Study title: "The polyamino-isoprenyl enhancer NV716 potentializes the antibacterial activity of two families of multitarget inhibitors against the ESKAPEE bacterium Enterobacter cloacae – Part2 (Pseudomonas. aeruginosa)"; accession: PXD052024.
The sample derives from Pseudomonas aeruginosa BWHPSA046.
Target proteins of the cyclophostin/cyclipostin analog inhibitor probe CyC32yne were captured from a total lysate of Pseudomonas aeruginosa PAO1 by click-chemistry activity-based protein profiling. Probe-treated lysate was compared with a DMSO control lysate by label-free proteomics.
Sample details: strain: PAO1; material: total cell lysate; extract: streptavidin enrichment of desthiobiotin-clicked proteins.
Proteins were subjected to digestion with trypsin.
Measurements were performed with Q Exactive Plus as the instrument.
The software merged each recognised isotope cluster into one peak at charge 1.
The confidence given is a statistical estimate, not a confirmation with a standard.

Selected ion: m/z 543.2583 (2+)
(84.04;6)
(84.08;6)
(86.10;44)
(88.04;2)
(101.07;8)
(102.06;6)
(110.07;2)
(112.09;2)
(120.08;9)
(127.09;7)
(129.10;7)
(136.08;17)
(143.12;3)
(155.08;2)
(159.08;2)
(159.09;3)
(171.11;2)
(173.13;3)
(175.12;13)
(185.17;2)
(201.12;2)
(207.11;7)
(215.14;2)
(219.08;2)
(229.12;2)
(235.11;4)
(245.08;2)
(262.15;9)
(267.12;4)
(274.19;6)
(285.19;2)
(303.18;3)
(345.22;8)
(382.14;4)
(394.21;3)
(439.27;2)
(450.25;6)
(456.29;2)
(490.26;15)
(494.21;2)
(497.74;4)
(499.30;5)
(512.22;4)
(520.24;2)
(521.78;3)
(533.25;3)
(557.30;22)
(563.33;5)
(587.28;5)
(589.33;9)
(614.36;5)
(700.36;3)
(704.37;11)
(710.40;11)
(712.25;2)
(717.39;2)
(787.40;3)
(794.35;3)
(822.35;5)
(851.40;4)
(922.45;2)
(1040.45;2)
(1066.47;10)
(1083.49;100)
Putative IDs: {"YAM(ox)FPDIGR": "secure"}
Precursor error: +0.8 ppm; Bond coverage: 6 of 8; Order not fixed by the main ion series: P5-D6, I7-G8
Peaks accounted for: 86.10 [immonium L/I], 88.04 [immonium D], 112.09 [immonium R-NH3], 120.08 [immonium F], 136.08 [immonium Y], 175.12 [y1], 207.11 [a2], 235.11 [b2], 345.22 [y3], 382.14 [b3], 557.30 [y5], 704.37 [y6], 787.40 [y7-CH4SO], 851.40 [y7], 922.45 [y8]